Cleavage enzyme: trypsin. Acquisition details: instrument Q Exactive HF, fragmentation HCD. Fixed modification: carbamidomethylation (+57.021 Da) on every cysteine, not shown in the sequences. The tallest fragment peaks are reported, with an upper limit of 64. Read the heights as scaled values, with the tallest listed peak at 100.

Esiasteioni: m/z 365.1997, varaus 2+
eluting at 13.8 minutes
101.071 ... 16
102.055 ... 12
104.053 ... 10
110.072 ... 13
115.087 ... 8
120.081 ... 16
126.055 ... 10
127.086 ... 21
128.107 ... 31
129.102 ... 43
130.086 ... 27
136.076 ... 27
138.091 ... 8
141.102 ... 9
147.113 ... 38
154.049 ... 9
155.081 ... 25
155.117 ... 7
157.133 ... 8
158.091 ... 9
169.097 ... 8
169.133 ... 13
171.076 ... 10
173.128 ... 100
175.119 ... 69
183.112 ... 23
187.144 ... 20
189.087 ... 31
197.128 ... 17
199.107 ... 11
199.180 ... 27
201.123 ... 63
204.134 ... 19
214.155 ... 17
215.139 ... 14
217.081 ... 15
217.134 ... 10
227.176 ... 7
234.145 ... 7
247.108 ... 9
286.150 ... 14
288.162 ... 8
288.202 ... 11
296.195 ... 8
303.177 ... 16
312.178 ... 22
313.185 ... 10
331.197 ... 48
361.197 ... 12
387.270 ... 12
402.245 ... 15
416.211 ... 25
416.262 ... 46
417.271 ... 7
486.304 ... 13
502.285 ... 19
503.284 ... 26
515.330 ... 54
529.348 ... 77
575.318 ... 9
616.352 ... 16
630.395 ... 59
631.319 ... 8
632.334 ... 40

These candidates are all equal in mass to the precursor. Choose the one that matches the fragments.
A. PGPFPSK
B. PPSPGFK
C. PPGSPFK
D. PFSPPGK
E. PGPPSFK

A

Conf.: 98%
Interpreted peaks: 120.08 imm F; 127.09 a2; 129.10 y1-18; 130.09 y1-17; 147.11 y1; 155.08 b2; 234.15 y2; 288.16 y5^2; 313.19 y3-18; 331.20 y3; 575.32 y5; 632.33 y6